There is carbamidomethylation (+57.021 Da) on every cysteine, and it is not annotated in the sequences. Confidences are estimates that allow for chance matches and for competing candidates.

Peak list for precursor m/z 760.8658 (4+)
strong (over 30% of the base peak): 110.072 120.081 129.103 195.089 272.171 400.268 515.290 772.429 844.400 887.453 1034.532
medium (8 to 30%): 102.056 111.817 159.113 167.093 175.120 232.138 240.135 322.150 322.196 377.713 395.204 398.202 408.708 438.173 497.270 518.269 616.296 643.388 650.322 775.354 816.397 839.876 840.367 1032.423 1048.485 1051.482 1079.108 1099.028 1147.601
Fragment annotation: 102.056 Imm-E, 110.072 Imm-H, 120.081 Imm-F, 167.093 int(GH-28), 175.120 y1, 195.089 int(GH), 272.171 y2, 322.150 int(HPS), 322.196 y5^2+, 377.713 y6-18^2+, 400.268 y3, 438.173 int(DGHQ), 515.290 y4, 643.388 y5, 650.322 b6, 772.429 y6, 775.354 b15^2+, 839.876 b16^2+, 844.400 b8, 887.453 y7, 1034.532 y8, 1099.028 y19^2+, 1147.601 y9
Top candidate: IDGHQVGHPSGSFTEENTIFDEKDKPR (99%)
Calculated monoisotopic mass: 3039.4322 Da | Intensity explained: 74% | Bond coverage: 13 of 26 | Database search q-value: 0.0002 | Source protein: RCC1-like domain-containing protein (NCU05513, Q7S6S6) | Protein positions: 505-531 | Taxon: Neurospora crassa | Stretches of unproven order: I1-V6, G7-H8, P9-E15, N17-T18

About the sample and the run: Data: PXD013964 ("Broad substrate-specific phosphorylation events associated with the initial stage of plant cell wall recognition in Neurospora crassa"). Taxonomy: Neurospora crassa. Experimental condition: strain: FGSC 2489; genotype: wild type; medium: Vogel's salts, pre-grown on 2% sucrose; treatment: D-xylose; dose: 2 mM; time: 2 minute. Digest: trypsin. MS instrument: Q Exactive.